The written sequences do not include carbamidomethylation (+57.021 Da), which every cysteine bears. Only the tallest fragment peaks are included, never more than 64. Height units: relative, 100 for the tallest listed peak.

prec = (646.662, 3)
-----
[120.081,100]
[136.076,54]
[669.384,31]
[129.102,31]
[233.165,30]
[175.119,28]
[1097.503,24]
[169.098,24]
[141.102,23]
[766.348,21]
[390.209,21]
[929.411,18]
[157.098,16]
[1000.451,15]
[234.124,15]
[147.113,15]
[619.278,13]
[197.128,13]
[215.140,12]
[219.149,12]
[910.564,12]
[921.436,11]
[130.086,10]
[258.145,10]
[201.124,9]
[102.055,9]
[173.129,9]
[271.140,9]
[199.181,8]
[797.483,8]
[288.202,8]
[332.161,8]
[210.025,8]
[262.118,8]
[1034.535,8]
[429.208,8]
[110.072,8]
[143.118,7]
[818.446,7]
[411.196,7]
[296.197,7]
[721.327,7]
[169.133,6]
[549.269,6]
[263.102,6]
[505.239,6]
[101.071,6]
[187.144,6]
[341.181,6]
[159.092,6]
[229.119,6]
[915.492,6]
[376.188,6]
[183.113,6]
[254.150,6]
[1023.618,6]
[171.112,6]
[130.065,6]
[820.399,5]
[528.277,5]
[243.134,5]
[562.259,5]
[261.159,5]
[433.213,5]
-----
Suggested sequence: (+43.01)-VTNAVITVPAYFNDSQR
ID confidence: 99%
Mods: carbamylation on the N-terminus
Monoisotopic mass: 1936.9643 Da
Backbone bonds with an ion: 10 of 16
Residues whose order the peaks leave open: V1-A4, I6-V8, S15-Q16
Explained peaks: y1+ (175.12), y3+ (390.21), y4+ (505.24), y5+ (619.28), y6+ (766.35), y7+ (929.41), y8+ (1000.45), y9+ (1097.50), b4+ (429.21), b5+ (528.28), b4-H2O+ (411.20), internal PAY (332.16), imm(Q) (101.07), imm(F) (120.08), imm(Y) (136.08)

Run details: Origin (species): Homo sapiens. Sample conditions: material: ejaculated spermatozoa. Ion dissociation was performed by HCD.